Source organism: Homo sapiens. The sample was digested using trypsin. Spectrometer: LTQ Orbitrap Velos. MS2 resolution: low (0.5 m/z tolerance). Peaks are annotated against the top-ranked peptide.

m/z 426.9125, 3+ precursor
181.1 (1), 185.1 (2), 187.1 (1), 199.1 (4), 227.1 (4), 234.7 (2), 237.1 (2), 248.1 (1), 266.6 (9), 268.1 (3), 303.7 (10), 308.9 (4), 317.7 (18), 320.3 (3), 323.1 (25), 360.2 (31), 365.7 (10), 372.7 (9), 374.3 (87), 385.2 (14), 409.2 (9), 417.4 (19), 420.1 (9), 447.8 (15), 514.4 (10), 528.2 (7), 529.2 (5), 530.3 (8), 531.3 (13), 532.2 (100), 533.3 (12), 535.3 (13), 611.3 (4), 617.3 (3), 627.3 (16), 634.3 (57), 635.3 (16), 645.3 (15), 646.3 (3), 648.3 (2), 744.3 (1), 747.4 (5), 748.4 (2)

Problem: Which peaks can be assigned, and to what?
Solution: [(185.1, "y1"), (385.2, "y3"), (532.2, "y4"), (266.6, "y4++"), (645.3, "y5"), (323.1, "y5++"), (744.3, "y6"), (372.7, "y6++"), (237.1, "b2"), (535.3, "b5"), (268.1, "b5++"), (634.3, "b6"), (317.7, "b6++"), (747.4, "b7"), (374.3, "b7++"), (447.8, "b8++"), (627.3, "y5-H2O"), (617.3, "b6-NH3"), (533.3, "y4 isotope"), (635.3, "b6 isotope"), (646.3, "y5 isotope"), (748.4, "b7 isotope")]

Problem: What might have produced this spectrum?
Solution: VHIGQVIM(ox)SIR(+10) (confidence 99%)

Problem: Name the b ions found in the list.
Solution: b2, b5, b6, b7 and b8.

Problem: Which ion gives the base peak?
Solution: That's y4 at m/z 532.2, in other words the last 4 residues (MSIR), charge 1+.